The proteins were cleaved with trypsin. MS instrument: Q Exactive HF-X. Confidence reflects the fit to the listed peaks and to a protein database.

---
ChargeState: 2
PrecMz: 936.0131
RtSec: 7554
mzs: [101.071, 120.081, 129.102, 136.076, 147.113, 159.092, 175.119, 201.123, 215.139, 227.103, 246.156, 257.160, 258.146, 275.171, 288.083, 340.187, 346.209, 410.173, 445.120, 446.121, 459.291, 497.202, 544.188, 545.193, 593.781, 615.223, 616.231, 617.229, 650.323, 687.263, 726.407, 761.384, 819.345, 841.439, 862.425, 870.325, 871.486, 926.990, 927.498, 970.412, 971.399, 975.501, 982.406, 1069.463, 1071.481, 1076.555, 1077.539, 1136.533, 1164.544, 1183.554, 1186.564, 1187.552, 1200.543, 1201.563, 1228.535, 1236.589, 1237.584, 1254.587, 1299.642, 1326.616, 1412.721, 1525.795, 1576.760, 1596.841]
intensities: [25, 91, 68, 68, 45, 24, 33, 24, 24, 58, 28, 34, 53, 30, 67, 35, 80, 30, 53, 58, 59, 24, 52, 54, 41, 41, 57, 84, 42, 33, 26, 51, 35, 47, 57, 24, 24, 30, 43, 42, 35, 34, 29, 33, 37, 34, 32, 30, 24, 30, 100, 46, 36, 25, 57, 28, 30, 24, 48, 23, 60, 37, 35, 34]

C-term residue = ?
Lysine, symbol K.

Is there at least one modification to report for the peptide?
Negative.

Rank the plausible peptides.
EIRDVIDETDLLLAQK
Probability: 98%

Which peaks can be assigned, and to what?
ion	m/z
immonium Q	101.071
y1-18	129.102
y1	147.113
a2	215.139
y2-18	257.160
y2-17	258.146
y2	275.171
y3	346.209
y4	459.291
b10(2+)	593.781
b11(2+)	650.323
b6	726.407
b7	841.439
y15(2+)	871.486
prec-17(2+)	927.498
b10	1186.564
b11	1299.642
b12	1412.721
b13	1525.795
b14	1596.841

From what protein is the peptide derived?
Tektin (DPMN_025236, A0A9D4LQG0, Dreissena polymorpha), residues 124 to 139.